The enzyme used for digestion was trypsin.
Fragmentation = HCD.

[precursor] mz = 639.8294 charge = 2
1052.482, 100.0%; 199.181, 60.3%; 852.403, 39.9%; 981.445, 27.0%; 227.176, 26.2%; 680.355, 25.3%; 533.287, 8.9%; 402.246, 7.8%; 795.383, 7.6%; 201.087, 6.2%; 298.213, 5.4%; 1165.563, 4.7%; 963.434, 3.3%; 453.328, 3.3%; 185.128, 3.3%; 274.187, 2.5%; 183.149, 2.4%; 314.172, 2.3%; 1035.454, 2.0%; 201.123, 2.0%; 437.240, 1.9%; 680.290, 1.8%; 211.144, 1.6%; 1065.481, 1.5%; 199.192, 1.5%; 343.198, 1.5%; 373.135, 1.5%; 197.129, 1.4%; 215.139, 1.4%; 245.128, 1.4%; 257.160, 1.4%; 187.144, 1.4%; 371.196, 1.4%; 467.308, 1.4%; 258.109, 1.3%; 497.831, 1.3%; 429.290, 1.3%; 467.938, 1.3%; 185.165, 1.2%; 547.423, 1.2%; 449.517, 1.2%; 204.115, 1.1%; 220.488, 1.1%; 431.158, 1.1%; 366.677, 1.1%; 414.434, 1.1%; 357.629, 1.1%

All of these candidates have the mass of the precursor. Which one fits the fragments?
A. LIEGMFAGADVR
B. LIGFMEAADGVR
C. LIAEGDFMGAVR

Answer: C, LIAEGDFMGAVR. Matched fragment ions of the b and y series: 4 for A, 4 for B and 11 for C.

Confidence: 99%
What each peak is: 1052.482 is y10, 199.181 is a2, 852.403 is y8, 981.445 is y9, 227.176 is b2, 680.355 is y6, 533.287 is y5, 402.246 is y4, 795.383 is y7, 201.087 is int. AE, 298.213 is b3, 1165.563 is y11, 963.434 is y9-H2O, 185.128 is int. IA, 274.187 is y2, 314.172 is int. IAE, 1035.454 is y10-NH3, 373.135 is int. AEGD, 257.160 is y2-NH3, 371.196 is int. IAEG, 258.109 is int. AEG